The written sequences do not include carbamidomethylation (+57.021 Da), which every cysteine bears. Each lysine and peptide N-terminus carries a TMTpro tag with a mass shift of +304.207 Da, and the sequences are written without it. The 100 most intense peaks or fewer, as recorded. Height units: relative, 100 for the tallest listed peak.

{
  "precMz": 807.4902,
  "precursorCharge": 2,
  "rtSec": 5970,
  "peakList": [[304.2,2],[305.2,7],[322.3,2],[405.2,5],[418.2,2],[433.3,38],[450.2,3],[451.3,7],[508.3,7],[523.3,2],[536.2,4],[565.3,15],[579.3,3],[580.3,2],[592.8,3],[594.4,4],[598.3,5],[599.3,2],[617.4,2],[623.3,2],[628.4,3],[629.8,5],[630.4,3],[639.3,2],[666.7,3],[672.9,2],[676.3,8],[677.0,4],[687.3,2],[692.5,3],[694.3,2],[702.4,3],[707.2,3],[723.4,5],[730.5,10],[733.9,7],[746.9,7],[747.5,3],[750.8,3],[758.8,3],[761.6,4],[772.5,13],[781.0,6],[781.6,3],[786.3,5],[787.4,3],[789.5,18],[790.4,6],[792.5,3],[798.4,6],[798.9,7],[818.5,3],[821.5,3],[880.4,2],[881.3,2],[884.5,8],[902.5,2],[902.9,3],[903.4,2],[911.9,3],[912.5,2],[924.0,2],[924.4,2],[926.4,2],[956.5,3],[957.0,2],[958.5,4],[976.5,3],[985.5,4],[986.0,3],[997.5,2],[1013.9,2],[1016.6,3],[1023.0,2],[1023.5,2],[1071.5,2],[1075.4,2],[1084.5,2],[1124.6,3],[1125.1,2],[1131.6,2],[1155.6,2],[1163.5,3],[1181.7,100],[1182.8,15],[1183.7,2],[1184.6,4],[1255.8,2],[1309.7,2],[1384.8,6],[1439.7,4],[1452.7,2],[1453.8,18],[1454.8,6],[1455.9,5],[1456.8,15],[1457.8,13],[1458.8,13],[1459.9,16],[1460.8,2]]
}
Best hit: QPSLPMLLALAR
Chance of being right: 0.99
Calculated mass: 1612.9659 Da; Bond coverage: 7 of 11; Measured neutral mass: 1612.966 Da; Order not fixed by the main ion series: P5-M6, A9-A11
Annotated peaks: y8+ = 884.5; y10+ = 1084.5; y11+ = 1181.7; b1+ = 433.3; b3+ = 617.4; b4+ = 730.5; b6+ = 958.5; b8+ = 1184.6; b11+ = 1439.7; a1+ = 405.2; a4+ = 702.4; y11+ M+1 = 1182.8

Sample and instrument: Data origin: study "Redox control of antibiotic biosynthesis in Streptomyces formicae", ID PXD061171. The sample comes from Streptomyces formicae. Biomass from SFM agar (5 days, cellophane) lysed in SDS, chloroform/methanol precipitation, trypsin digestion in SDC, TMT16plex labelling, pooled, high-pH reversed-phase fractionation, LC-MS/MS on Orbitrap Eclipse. Sample details: material: whole-cell biomass; medium: SFM agar; time: 5 days growth. Protease used: trypsin. Instrument: Orbitrap Eclipse, CID. Fragments were measured at unit resolution, so match them within 0.5 m/z.